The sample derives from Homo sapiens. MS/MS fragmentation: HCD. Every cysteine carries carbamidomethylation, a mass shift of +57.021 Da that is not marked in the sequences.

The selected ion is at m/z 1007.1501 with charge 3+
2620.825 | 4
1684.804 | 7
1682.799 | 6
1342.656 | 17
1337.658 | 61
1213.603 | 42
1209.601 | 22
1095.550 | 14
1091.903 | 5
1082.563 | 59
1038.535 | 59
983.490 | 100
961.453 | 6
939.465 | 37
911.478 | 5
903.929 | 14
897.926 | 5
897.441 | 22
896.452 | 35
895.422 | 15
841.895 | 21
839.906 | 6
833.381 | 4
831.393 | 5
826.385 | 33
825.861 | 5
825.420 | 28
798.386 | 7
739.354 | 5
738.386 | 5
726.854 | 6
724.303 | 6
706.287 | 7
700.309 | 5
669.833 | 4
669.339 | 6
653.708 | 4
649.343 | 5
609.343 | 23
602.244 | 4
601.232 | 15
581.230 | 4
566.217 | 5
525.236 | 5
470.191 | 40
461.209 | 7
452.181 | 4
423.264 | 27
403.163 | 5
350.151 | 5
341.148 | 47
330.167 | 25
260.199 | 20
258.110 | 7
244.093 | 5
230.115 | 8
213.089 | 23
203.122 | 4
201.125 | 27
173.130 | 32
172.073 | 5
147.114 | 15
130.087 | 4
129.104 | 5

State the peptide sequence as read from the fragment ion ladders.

With m/z 1007.1501 and charge 3+, the precursor has a neutral mass of 3018.428 Da.

Stepping through the y ions from the C-terminus, beginning from water plus a proton (19.018):
y1 147.114: +128.096 = K
y2 260.199: +113.085 = L/I
y3 423.264: +163.065 = Y
y4 609.343: +186.079 = W
y5 738.386: +129.043 = E
y6 825.420: +87.034 = S
y7 896.452: +71.032 = A
y8 983.490: +87.038 = S
y9 1082.563: +99.073 = V
y10 1213.603: +131.040 = M
y11 1342.656: +129.053 = E
y(n) 1682.799: +340.143 = a stretch that the mass alone does not identify
From the final y ion to the whole peptide (MH+): 1336.64 = a stretch that the mass alone does not identify

Take a proton (1.007) as the start and read the b series from the N-terminus:
b2 201.125: +200.118 = perhaps L/I + S, or T + V (order unknown)
b3 330.167: +129.042 = E
b4 461.209: +131.042 = M
b(n) 826.385: +365.176 = a stretch that the mass alone does not identify
b(n) 939.465: +113.080 = L/I
b(n) 1038.535: +99.070 = V
b(n) 1095.550: +57.015 = G
b(n) 1209.601: +114.051 = N
b(n) 1337.658: +128.057 = Q

These steps get as far as (200.118 Da)EM(365.176 Da)LVGNQ(340.143 Da)EMVSASEWYLK, leaving the gaps open. Any L could be I.

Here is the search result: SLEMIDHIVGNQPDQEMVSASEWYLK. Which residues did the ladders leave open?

Gap 200.118 -> SL (200.116)
Gap 365.176 -> IDH (365.170)
Gap 340.143 -> PDQ (340.138)
The peptide's calculated mass is 3018.410 Da.

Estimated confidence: almost certain, 99%
Ions assigned: y1 +K 147.114, y2 +L 260.199, y3 +Y 423.264, y4 +W 609.343, y5 +E 738.386, y6 +S 825.420, y7 +A 896.452, y8 +S 983.490, y9 +V 1082.563, y10 +M 1213.603, y11 +E 1342.656, y14 +PDQ 1682.799, y14++ 841.895, b2 +SL 201.125, b3 +E 330.167, b4 +M 461.209, b7 +IDH 826.385, b8 +I 939.465, b9 +V 1038.535, b10 +G 1095.550, b11 +N 1209.601, b12 +Q 1337.658, b12++ 669.339, b16++ 903.929, y1-H2O 129.104, y1-NH3 130.087, y12-H2O++ 726.854, y14-NH3++ 833.381, b16-NH3++ 895.422, a2 173.130, a7 798.386, a8 911.478, int. GN 172.073, int. PD 213.089, int. QE-CO 230.115, int. DQ 244.093, int. QE 258.110, int. QPD 341.148, int. WY 350.151, int. SEW 403.163, int. PDQE 470.191, int. PDQEM 601.232